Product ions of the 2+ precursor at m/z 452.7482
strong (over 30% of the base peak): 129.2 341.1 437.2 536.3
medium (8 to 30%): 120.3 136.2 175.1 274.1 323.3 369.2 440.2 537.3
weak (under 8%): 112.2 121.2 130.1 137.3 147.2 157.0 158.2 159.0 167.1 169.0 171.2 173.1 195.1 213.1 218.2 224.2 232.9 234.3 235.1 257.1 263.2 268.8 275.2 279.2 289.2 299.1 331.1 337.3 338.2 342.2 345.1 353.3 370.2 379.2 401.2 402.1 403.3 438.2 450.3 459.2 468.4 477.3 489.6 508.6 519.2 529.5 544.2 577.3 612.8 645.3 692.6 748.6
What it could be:
#1 [Gln->pyro-Glu]-QTGVVYVR	secure
Modified residues: cyclisation to pyroglutamate on the N-terminus
Matched intensity: 51%
Bond coverage: 5 of 7
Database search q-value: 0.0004
Order not fixed by the main ion series: Q1-T2, G3-V4
Ions assigned:
536.3,y_4
437.2,y_3
175.1,y_1
369.2,b_4
537.3,y_4 iso1
440.2,a_5
274.1,y_2
136.2,imm Y
257.1,y_2-17
438.2,y_3 iso1
195.1,b_2-18
370.2,b_4 iso1
519.2,y_4-17
213.1,b_2

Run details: The sample was sourced from Methylorubrum extorquens PA1. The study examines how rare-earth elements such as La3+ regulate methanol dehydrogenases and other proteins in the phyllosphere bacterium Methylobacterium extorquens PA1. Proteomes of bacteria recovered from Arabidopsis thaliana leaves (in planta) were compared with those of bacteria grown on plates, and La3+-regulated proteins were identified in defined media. Sample details: strain: PA1; material: bacterial cells. Digestion of the proteins employed trypsin. Acquisition: HCD on Orbitrap Fusion. Fragment tolerance: 0.5 m/z.